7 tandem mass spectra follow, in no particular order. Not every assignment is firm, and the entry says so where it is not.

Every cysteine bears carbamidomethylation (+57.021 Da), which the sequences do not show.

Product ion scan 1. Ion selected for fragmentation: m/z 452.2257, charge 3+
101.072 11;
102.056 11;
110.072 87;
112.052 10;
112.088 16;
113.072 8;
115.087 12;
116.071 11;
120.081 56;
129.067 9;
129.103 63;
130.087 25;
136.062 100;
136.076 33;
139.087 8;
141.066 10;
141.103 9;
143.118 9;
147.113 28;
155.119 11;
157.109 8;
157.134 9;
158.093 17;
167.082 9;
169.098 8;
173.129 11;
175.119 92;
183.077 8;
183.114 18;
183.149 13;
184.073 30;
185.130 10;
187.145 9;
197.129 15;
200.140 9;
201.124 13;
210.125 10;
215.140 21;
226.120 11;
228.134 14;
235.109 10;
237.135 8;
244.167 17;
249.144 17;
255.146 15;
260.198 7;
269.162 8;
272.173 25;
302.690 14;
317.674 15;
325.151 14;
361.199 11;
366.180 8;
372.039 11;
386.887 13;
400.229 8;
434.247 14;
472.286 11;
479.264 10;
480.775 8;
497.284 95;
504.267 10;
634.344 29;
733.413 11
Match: NS(+79.97)LNLVHPQPR (0.99)
Cleavages seen: 7 of 10 | Taxon: Neurospora crassa
Marked peaks:
101.072 11 [imm(Q)];
102.056 11 [unknown];
110.072 87 [imm(H)];
112.052 10 [unknown];
112.088 16 [imm(R-NH3)];
113.072 8 [unknown];
115.087 12 [unknown];
116.071 11 [unknown];
120.081 56 [unknown];
129.067 9 [unknown];
129.103 63 [unknown];
130.087 25 [unknown];
136.062 100 [unknown];
136.076 33 [unknown];
139.087 8 [unknown];
141.066 10 [unknown];
141.103 9 [unknown];
143.118 9 [unknown];
147.113 28 [unknown];
155.119 11 [unknown];
157.109 8 [y1-H2O];
157.134 9 [unknown];
158.093 17 [y1-NH3];
167.082 9 [unknown];
169.098 8 [unknown];
173.129 11 [unknown];
175.119 92 [y1];
183.077 8 [unknown];
183.114 18 [unknown];
183.149 13 [unknown];
184.073 30 [b2-H3PO4];
185.130 10 [unknown];
187.145 9 [unknown];
197.129 15 [unknown];
200.140 9 [unknown];
201.124 13 [unknown];
210.125 10 [unknown];
215.140 21 [unknown];
226.120 11 [unknown];
228.134 14 [unknown];
235.109 10 [unknown];
237.135 8 [unknown];
244.167 17 [unknown];
249.144 17 [y4++];
255.146 15 [y2-NH3];
260.198 7 [unknown];
269.162 8 [unknown];
272.173 25 [y2];
302.690 14 [unknown];
317.674 15 [y5++];
325.151 14 [unknown];
361.199 11 [unknown];
366.180 8 [unknown];
372.039 11 [unknown];
386.887 13 [unknown];
400.229 8 [y3];
434.247 14 [unknown];
472.286 11 [unknown];
479.264 10 [unknown];
480.775 8 [y8++];
497.284 95 [y4];
504.267 10 [unknown];
634.344 29 [y5];
733.413 11 [y6]

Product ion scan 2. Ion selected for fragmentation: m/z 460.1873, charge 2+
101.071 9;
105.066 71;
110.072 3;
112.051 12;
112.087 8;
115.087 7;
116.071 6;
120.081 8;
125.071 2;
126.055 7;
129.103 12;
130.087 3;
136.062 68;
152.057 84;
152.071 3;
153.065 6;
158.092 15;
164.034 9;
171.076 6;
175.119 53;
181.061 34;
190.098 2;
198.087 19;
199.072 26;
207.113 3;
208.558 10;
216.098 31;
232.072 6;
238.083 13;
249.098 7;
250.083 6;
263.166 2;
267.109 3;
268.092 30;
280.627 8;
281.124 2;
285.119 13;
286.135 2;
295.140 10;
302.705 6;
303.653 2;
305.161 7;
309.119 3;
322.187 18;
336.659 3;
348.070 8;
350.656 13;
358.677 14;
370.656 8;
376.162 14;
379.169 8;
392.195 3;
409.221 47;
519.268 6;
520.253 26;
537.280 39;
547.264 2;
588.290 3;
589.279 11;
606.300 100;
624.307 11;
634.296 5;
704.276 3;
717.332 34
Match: SQS(+79.97)QSFR (0.99)
Cleavages seen: 5 of 6 | Taxon: Neurospora crassa
Marked peaks:
101.071 9 [imm(Q)];
105.066 71 [unknown];
110.072 3 [unknown];
112.051 12 [unknown];
112.087 8 [imm(R-NH3)];
115.087 7 [unknown];
116.071 6 [unknown];
120.081 8 [imm(F)];
125.071 2 [unknown];
126.055 7 [unknown];
129.103 12 [unknown];
130.087 3 [unknown];
136.062 68 [unknown];
152.057 84 [unknown];
152.071 3 [unknown];
153.065 6 [unknown];
158.092 15 [y1-NH3];
164.034 9 [unknown];
171.076 6 [unknown];
175.119 53 [y1];
181.061 34 [unknown];
190.098 2 [unknown];
198.087 19 [b2-H2O];
199.072 26 [b2-NH3];
207.113 3 [unknown];
208.558 10 [unknown];
216.098 31 [b2];
232.072 6 [unknown];
238.083 13 [unknown];
249.098 7 [unknown];
250.083 6 [unknown];
263.166 2 [unknown];
267.109 3 [unknown];
268.092 30 [unknown];
280.627 8 [unknown];
281.124 2 [unknown];
285.119 13 [b3-H3PO4];
286.135 2 [unknown];
295.140 10 [unknown];
302.705 6 [unknown];
303.653 2 [y5-H3PO4++];
305.161 7 [y2-NH3];
309.119 3 [unknown];
322.187 18 [y2];
336.659 3 [unknown];
348.070 8 [unknown];
350.656 13 [unknown];
358.677 14 [unknown];
370.656 8 [unknown];
376.162 14 [unknown];
379.169 8 [unknown];
392.195 3 [y3-NH3];
409.221 47 [y3];
519.268 6 [y4-H2O];
520.253 26 [y4-NH3];
537.280 39 [y4];
547.264 2 [unknown];
588.290 3 [unknown];
589.279 11 [unknown];
606.300 100 [y5-H3PO4];
624.307 11 [unknown];
634.296 5 [unknown];
704.276 3 [y5];
717.332 34 [unknown]

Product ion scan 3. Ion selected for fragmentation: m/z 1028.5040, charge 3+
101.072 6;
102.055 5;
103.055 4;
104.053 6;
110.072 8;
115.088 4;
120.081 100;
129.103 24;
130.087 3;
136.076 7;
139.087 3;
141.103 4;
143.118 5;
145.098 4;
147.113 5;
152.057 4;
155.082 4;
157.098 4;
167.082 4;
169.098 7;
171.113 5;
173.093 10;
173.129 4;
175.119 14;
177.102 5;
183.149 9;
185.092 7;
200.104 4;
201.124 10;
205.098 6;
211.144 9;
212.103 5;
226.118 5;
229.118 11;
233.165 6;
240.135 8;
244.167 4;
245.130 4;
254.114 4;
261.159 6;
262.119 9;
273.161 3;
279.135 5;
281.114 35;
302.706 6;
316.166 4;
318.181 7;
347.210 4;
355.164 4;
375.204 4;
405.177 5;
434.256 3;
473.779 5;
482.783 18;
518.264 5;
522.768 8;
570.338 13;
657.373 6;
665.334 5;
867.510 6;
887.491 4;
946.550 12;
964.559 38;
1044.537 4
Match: TAS(+79.97)YLFGPLMGTLDPSSTSIPPLSPGLQR (0.25); or TASYLFGPLMGTLDPSSTS(+79.97)IPPLSPGLQR (0.20); or TASYLFGPLMGTLDPSST(+79.97)SIPPLSPGLQR (0.15); or TASYLFGPLMGTLDPSS(+79.97)TSIPPLSPGLQR (0.15)
Positional isomers that this scan does not fully resolve.
Marked peaks under the best match:
101.072 6 [imm(Q)];
102.055 5 [unknown];
103.055 4 [unknown];
104.053 6 [imm(M)];
110.072 8 [unknown];
115.088 4 [unknown];
120.081 100 [imm(F)];
129.103 24 [unknown];
130.087 3 [unknown];
136.076 7 [imm(Y)];
139.087 3 [unknown];
141.103 4 [unknown];
143.118 5 [GL-CO internal];
145.098 4 [a2];
147.113 5 [unknown];
152.057 4 [unknown];
155.082 4 [b2-H2O];
157.098 4 [PS-CO internal];
167.082 4 [PS-H2O internal];
169.098 7 [unknown];
171.113 5 [GL internal];
173.093 10 [b2];
173.129 4 [SI-CO internal];
175.119 14 [y1];
177.102 5 [FG-CO internal];
183.149 9 [PL-CO internal];
185.092 7 [PS internal];
200.104 4 [unknown];
201.124 10 [SI internal];
205.098 6 [FG internal];
211.144 9 [PL internal];
212.103 5 [unknown];
226.118 5 [unknown];
229.118 11 [LD internal];
233.165 6 [LF-CO internal];
240.135 8 [unknown];
244.167 4 [unknown];
245.130 4 [unknown];
254.114 4 [unknown];
261.159 6 [LF internal];
262.119 9 [unknown];
273.161 3 [unknown];
279.135 5 [unknown];
281.114 35 [unknown];
302.706 6 [unknown];
316.166 4 [unknown];
318.181 7 [LFG internal];
347.210 4 [unknown];
355.164 4 [unknown];
375.204 4 [unknown];
405.177 5 [b4-H3PO4];
434.256 3 [y8++];
473.779 5 [y9-H2O++];
482.783 18 [y9++];
518.264 5 [b5-H3PO4];
522.768 8 [unknown];
570.338 13 [y5];
657.373 6 [y6];
665.334 5 [b6-H3PO4];
867.510 6 [y8];
887.491 4 [unknown];
946.550 12 [y9-H2O];
964.559 38 [y9];
1044.537 4 [unknown]

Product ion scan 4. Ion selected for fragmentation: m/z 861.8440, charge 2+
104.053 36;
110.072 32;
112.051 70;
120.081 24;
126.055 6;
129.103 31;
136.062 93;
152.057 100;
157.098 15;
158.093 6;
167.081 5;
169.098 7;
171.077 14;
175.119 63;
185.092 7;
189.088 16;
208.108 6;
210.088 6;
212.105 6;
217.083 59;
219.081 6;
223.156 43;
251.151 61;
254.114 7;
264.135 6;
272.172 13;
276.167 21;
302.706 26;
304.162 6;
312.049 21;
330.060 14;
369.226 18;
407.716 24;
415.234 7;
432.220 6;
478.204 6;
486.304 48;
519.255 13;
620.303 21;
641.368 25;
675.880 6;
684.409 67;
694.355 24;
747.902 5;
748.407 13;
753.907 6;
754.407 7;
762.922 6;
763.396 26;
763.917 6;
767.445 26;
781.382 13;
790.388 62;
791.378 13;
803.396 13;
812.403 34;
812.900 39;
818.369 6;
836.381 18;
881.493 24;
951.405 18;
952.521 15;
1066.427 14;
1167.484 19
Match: TDMS(+79.97)SAANT(+79.97)PTPITR (0.50); or TDMSS(+79.97)AANT(+79.97)PTPITR (0.45)
Positional isomers that this scan does not fully resolve.
Taxon: Neurospora crassa
Marked peaks under the best match:
104.053 36 [imm(M)];
110.072 32 [unknown];
112.051 70 [unknown];
120.081 24 [unknown];
126.055 6 [unknown];
129.103 31 [unknown];
136.062 93 [unknown];
152.057 100 [unknown];
157.098 15 [unknown];
158.093 6 [y1-NH3];
167.081 5 [unknown];
169.098 7 [unknown];
171.077 14 [unknown];
175.119 63 [y1];
185.092 7 [unknown];
189.088 16 [a2];
208.108 6 [unknown];
210.088 6 [unknown];
212.105 6 [unknown];
217.083 59 [b2];
219.081 6 [unknown];
223.156 43 [unknown];
251.151 61 [unknown];
254.114 7 [unknown];
264.135 6 [unknown];
272.172 13 [unknown];
276.167 21 [y2];
302.706 26 [unknown];
304.162 6 [unknown];
312.049 21 [unknown];
330.060 14 [unknown];
369.226 18 [unknown];
407.716 24 [unknown];
415.234 7 [unknown];
432.220 6 [unknown];
478.204 6 [unknown];
486.304 48 [y4];
519.255 13 [unknown];
620.303 21 [unknown];
641.368 25 [unknown];
675.880 6 [unknown];
684.409 67 [y6];
694.355 24 [unknown];
747.902 5 [unknown];
748.407 13 [unknown];
753.907 6 [unknown];
754.407 7 [unknown];
762.922 6 [unknown];
763.396 26 [unknown];
763.917 6 [unknown];
767.445 26 [y7-H3PO4];
781.382 13 [unknown];
790.388 62 [unknown];
791.378 13 [unknown];
803.396 13 [unknown];
812.403 34 [unknown];
812.900 39 [unknown];
818.369 6 [unknown];
836.381 18 [unknown];
881.493 24 [y8-H3PO4];
951.405 18 [unknown];
952.521 15 [y9-H3PO4];
1066.427 14 [unknown];
1167.484 19 [unknown]

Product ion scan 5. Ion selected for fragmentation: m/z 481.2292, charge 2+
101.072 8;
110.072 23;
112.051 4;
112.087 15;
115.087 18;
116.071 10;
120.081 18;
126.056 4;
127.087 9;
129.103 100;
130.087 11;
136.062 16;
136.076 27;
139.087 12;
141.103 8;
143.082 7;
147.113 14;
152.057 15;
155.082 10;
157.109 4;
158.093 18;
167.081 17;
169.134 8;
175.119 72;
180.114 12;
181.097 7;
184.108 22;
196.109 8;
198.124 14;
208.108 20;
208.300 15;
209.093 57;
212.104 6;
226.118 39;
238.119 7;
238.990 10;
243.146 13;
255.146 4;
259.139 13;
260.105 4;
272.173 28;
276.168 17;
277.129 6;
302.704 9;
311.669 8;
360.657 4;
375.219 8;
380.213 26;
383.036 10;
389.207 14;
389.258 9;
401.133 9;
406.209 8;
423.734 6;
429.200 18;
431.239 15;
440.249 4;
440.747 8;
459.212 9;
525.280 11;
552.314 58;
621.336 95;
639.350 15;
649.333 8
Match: NKS(+79.97)YITR (0.99)
Cleavages seen: 5 of 6 | Taxon: Neurospora crassa
Marked peaks:
101.072 8 [unknown];
110.072 23 [unknown];
112.051 4 [unknown];
112.087 15 [imm(R-NH3)];
115.087 18 [unknown];
116.071 10 [unknown];
120.081 18 [unknown];
126.056 4 [unknown];
127.087 9 [unknown];
129.103 100 [unknown];
130.087 11 [unknown];
136.062 16 [unknown];
136.076 27 [imm(Y)];
139.087 12 [unknown];
141.103 8 [unknown];
143.082 7 [unknown];
147.113 14 [unknown];
152.057 15 [unknown];
155.082 10 [unknown];
157.109 4 [y1-H2O];
158.093 18 [y1-NH3];
167.081 17 [unknown];
169.134 8 [unknown];
175.119 72 [y1];
180.114 12 [unknown];
181.097 7 [unknown];
184.108 22 [unknown];
196.109 8 [unknown];
198.124 14 [unknown];
208.108 20 [unknown];
208.300 15 [unknown];
209.093 57 [unknown];
212.104 6 [unknown];
226.118 39 [b2-NH3];
238.119 7 [b4-H3PO4++];
238.990 10 [unknown];
243.146 13 [b2];
255.146 4 [unknown];
259.139 13 [y2-NH3];
260.105 4 [unknown];
272.173 28 [unknown];
276.168 17 [y2];
277.129 6 [unknown];
302.704 9 [unknown];
311.669 8 [unknown];
360.657 4 [unknown];
375.219 8 [y6-H3PO4++];
380.213 26 [unknown];
383.036 10 [unknown];
389.207 14 [unknown];
389.258 9 [y3];
401.133 9 [unknown];
406.209 8 [unknown];
423.734 6 [unknown];
429.200 18 [unknown];
431.239 15 [unknown];
440.249 4 [unknown];
440.747 8 [unknown];
459.212 9 [unknown];
525.280 11 [unknown];
552.314 58 [y4];
621.336 95 [y5-H3PO4];
639.350 15 [unknown];
649.333 8 [unknown]

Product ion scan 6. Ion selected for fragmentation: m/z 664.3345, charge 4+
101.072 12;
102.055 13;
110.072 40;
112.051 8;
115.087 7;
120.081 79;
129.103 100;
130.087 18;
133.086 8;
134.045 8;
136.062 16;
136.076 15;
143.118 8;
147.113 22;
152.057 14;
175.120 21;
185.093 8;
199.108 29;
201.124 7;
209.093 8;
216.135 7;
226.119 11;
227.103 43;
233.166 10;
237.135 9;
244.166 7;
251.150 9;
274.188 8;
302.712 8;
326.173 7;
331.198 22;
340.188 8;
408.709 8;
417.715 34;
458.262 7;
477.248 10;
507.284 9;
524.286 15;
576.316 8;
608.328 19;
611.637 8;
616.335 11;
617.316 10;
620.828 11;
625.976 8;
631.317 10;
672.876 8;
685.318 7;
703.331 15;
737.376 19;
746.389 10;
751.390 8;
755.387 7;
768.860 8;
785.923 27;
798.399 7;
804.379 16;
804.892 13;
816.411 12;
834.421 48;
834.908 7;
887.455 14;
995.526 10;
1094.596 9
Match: NKETETLAVPEIHVEQRPAT(+79.97)PSK (0.90)
Cleavages seen: 6 of 22 | Taxon: Neurospora crassa
Marked peaks:
101.072 12 [imm(Q)];
102.055 13 [imm(E)];
110.072 40 [imm(H)];
112.051 8 [unknown];
115.087 7 [unknown];
120.081 79 [unknown];
129.103 100 [y1-H2O];
130.087 18 [y1-NH3];
133.086 8 [unknown];
134.045 8 [unknown];
136.062 16 [unknown];
136.076 15 [unknown];
143.118 8 [unknown];
147.113 22 [y1];
152.057 14 [unknown];
175.120 21 [unknown];
185.093 8 [unknown];
199.108 29 [unknown];
201.124 7 [unknown];
209.093 8 [unknown];
216.135 7 [y2-H2O];
226.119 11 [b2-NH3];
227.103 43 [unknown];
233.166 10 [unknown];
237.135 9 [unknown];
244.166 7 [unknown];
251.150 9 [unknown];
274.188 8 [unknown];
302.712 8 [unknown];
326.173 7 [VPE internal];
331.198 22 [y3];
340.188 8 [PEI internal];
408.709 8 [b7++];
417.715 34 [unknown];
458.262 7 [unknown];
477.248 10 [PEIH internal];
507.284 9 [unknown];
524.286 15 [unknown];
576.316 8 [PEIHV internal];
608.328 19 [unknown];
611.637 8 [unknown];
616.335 11 [y11-H3PO4++];
617.316 10 [unknown];
620.828 11 [unknown];
625.976 8 [unknown];
631.317 10 [unknown];
672.876 8 [y12-H3PO4++];
685.318 7 [b6-H2O];
703.331 15 [b6];
737.376 19 [unknown];
746.389 10 [unknown];
751.390 8 [unknown];
755.387 7 [unknown];
768.860 8 [unknown];
785.923 27 [y14-H3PO4++];
798.399 7 [b7-H2O];
804.379 16 [unknown];
804.892 13 [unknown];
816.411 12 [b7];
834.421 48 [unknown];
834.908 7 [y14++];
887.455 14 [b8];
995.526 10 [y9-H3PO4];
1094.596 9 [y10-H3PO4]

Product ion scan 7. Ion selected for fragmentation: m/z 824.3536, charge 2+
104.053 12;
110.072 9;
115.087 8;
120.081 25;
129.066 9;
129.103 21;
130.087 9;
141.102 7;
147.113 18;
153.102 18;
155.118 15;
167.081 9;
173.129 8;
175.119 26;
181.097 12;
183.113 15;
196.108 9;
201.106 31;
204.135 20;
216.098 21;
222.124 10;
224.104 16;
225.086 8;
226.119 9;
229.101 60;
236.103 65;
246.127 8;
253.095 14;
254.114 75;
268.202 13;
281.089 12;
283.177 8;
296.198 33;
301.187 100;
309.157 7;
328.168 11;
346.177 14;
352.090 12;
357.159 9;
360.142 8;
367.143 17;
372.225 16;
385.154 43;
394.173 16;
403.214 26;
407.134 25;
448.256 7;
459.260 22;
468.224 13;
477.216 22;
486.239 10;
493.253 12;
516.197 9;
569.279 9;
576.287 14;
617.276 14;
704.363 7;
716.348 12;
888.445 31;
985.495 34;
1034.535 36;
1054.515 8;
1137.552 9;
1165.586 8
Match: SS(+79.97)PMMPTFMVSAPGK (0.75); or S(+79.97)SPMMPTFMVSAPGK (0.25)
Positional isomers that this scan does not fully resolve.
Taxon: Neurospora crassa
Marked peaks under the best match:
104.053 12 [imm(M)];
110.072 9 [unknown];
115.087 8 [unknown];
120.081 25 [imm(F)];
129.066 9 [unknown];
129.103 21 [y1-H2O];
130.087 9 [y1-NH3];
141.102 7 [unknown];
147.113 18 [y1];
153.102 18 [unknown];
155.118 15 [unknown];
167.081 9 [unknown];
173.129 8 [unknown];
175.119 26 [unknown];
181.097 12 [unknown];
183.113 15 [unknown];
196.108 9 [unknown];
201.106 31 [unknown];
204.135 20 [y2];
216.098 21 [unknown];
222.124 10 [unknown];
224.104 16 [unknown];
225.086 8 [unknown];
226.119 9 [APG internal];
229.101 60 [unknown];
236.103 65 [unknown];
246.127 8 [unknown];
253.095 14 [unknown];
254.114 75 [b3-H3PO4];
268.202 13 [unknown];
281.089 12 [unknown];
283.177 8 [y3-H2O];
296.198 33 [unknown];
301.187 100 [y3];
309.157 7 [unknown];
328.168 11 [PTF-H2O internal];
346.177 14 [PTF internal];
352.090 12 [b3];
357.159 9 [unknown];
360.142 8 [PMM internal];
367.143 17 [unknown];
372.225 16 [y4];
385.154 43 [b4-H3PO4];
394.173 16 [unknown];
403.214 26 [unknown];
407.134 25 [unknown];
448.256 7 [unknown];
459.260 22 [y5];
468.224 13 [unknown];
477.216 22 [MPTF internal];
486.239 10 [unknown];
493.253 12 [unknown];
516.197 9 [b5-H3PO4];
569.279 9 [unknown];
576.287 14 [PTFMV internal];
617.276 14 [unknown];
704.363 7 [unknown];
716.348 12 [unknown];
888.445 31 [unknown];
985.495 34 [unknown];
1034.535 36 [y10];
1054.515 8 [unknown];
1137.552 9 [unknown];
1165.586 8 [y11]

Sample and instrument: This one is from Neurospora crassa. Protease for the digest: trypsin. Instrument: Q Exactive.